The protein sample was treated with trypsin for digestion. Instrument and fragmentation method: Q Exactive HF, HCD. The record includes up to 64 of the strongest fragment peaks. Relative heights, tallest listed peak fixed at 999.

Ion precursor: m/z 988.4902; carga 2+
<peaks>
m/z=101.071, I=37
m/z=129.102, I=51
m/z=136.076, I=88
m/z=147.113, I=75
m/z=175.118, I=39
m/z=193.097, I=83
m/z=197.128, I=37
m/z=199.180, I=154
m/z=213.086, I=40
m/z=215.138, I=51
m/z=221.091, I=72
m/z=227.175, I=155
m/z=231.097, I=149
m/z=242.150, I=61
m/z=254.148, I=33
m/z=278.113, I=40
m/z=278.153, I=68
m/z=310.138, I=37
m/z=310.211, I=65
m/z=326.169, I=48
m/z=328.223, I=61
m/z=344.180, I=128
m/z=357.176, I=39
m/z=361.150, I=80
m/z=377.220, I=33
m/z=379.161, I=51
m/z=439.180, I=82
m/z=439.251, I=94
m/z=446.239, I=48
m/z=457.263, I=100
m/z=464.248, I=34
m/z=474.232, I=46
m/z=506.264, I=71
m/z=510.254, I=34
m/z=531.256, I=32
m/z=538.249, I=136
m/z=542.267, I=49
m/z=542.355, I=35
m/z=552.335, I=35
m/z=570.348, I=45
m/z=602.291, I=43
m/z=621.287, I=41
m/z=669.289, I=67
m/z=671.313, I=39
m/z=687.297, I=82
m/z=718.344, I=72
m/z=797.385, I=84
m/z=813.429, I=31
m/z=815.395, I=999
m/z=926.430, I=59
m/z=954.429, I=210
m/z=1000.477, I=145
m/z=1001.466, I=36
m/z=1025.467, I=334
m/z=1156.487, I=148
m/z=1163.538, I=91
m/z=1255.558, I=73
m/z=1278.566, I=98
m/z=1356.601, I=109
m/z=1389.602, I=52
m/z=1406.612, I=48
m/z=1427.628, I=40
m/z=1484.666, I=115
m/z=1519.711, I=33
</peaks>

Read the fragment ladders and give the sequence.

Precursor: m/z 988.4902; charge: 2+; neutral mass: 1974.966 Da.

y-ion ladder, read starting at the C-terminus, from H2O plus a proton (19.018):
y1 147.113: +128.095 = K
y2 278.153: +131.040 = M
y3 377.220: +99.067 = V
y4 506.264: +129.044 = E
y5 621.287: +115.023 = D
y6 718.344: +97.057 = P
y7 815.395: +97.051 = P
y9 1000.477: +185.082 = a gap (could be A + N, or G + Q, in either order)
y10 1163.538: +163.061 = Y
y11 1278.566: +115.028 = D
y12 1406.612: +128.046 = Q
y13 1519.711: +113.099 = L/I
From the last y ion to the intact peptide (MH+): 456.26 = a gap, not read here

In the b series, reading runs from the N-terminus and begins at a proton (1.007):
b2 227.175: +226.168 = maybe L/I + L/I
b3 328.223: +101.048 = T
b4 457.263: +129.040 = E
b5 570.348: +113.085 = L/I
b7 813.429: +243.081 = a gap (could be D + Q, or E + N, or G + W, in either order)

Reading, N- to C-terminus: <226.168>TELQDY<185.082>PPDEVMK (unresolved stretches are given as masses). Read L as L or I.

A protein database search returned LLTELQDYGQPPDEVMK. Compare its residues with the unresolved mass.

Gap 226.168 -> LL (226.168)
Gap 185.082 -> GQ (185.080)
Total: 1974.961 Da calculated, 1974.966 Da from the precursor.

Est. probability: 99%
Annotated peaks:
- 101.07: immonium Q
- 129.10: y1-H2O+
- 136.08: immonium Y
- 147.11: y1+
- 193.10: int YG-CO
- 197.13: int LT-H2O
- 199.18: a2+
- 213.09: int PD
- 215.14: int LT
- 221.09: int YG
- 227.18: b2+
- 231.10: int TE
- 242.15: int LQ
- 278.15: y2+
- 310.14: int PPD
- 310.21: b3-H2O+
- 326.17: int LTE-H2O
- 328.22: b3+
- 344.18: int LTE
- 357.18: int LQD
- 377.22: y3+
- 439.18: int PPDE
- 439.25: b4-H2O+
- 457.26: b4+
- 506.26: y4+
- 538.25: int PPDEV
- 542.36: a5+
- 552.34: b5-H2O+
- 570.35: b5+
- 621.29: y5+
- 669.29: int PPDEVM
- 718.34: y6+
- 797.39: y7-H2O+
- 813.43: b7+
- 815.40: y7+
- 926.43: y8-NH3+
- 1000.48: y9+
- 1163.54: y10+
- 1278.57: y11+
- 1389.60: y12-NH3+
- 1406.61: y12+
- 1519.71: y13+